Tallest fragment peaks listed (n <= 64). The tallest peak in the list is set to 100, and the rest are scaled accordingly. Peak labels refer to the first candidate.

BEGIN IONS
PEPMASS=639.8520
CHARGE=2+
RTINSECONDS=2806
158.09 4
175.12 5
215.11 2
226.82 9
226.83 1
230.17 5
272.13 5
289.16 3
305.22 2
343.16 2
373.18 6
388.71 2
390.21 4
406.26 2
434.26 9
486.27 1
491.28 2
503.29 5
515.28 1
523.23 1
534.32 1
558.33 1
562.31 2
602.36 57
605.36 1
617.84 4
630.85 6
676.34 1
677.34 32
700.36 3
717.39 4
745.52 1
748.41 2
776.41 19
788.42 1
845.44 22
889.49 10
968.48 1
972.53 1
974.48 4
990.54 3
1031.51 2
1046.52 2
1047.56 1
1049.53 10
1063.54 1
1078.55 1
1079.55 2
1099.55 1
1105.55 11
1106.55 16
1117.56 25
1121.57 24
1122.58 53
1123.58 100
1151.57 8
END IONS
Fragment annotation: 175.12: y1 +R | 289.16: y3 +GG | 390.21: y4 +T | 503.29: y5 +L | 602.36: y6 +V | 717.39: y7 +D | 788.42: y8 +A | 845.44: y9 +G | 434.26: b1 +[+304.2071]-E | 491.28: b2 +G | 562.31: b3 +A | 677.34: b4 +D | 776.41: b5 +V | 889.49: b6 +L | 990.54: b7 +T | 1047.56: b8 +G | 158.09: y1-NH3 | 215.11: y2-NH3 | 272.13: y3-NH3 | 373.18: y4-NH3 | 486.27: y5-NH3 | 700.36: y7-NH3 | 972.53: b7-H2O | 406.26: a1 | 534.32: a3 | 748.41: a5 | 630.85: prec-H2O^2+ | 343.16: int. GADV | 305.22: intact tag
Best candidate: [+304.2071]-EGADVLTGGR
Estimated confidence: 99%
Modifications: a TMTpro tag on the N-terminus
Monoisotopic mass: 1277.6900 Da
Share of listed intensity explained: 43%
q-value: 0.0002

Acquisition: Peptides were produced with trypsin as the protease. Note that the instrument was Orbitrap Fusion Lumos.